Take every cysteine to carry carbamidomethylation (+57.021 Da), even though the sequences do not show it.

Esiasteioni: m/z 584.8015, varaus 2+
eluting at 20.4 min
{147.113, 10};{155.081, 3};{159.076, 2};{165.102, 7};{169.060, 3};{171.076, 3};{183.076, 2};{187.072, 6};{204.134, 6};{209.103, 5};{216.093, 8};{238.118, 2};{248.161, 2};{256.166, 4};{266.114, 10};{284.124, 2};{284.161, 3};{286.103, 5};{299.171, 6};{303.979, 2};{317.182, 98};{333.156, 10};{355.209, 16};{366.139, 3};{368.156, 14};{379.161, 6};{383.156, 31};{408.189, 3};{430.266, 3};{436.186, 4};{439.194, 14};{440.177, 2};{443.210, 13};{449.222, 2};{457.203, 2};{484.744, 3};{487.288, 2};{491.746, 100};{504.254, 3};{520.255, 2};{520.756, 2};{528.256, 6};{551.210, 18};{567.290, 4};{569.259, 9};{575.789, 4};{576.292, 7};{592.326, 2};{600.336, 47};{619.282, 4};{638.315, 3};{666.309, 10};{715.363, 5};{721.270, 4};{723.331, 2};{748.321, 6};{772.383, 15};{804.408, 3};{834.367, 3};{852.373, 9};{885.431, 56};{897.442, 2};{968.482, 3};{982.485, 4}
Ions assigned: y1 at 147.11, prec-NH3^2 at 576.29, y10^2 at 528.26, prec-H2O^2 at 575.79, y9^2 at 484.74, y9 at 968.48, y8^2 at 449.22, y8 at 897.44
Top candidate: LSASNVEHSPK
Estimated probability: 0.60
Alternative assignments: PGEGLDPTPGTK 0.10
The fragments do not clearly separate these candidates.
Neutral mass: 1167.588 Da

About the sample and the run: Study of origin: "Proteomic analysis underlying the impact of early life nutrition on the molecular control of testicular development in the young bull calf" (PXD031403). The sample originates from Bos taurus. The sample: material: testes parenchyma. Proteins were cut into peptides with trypsin. MS2 spectra: HCD, acquired on Q Exactive.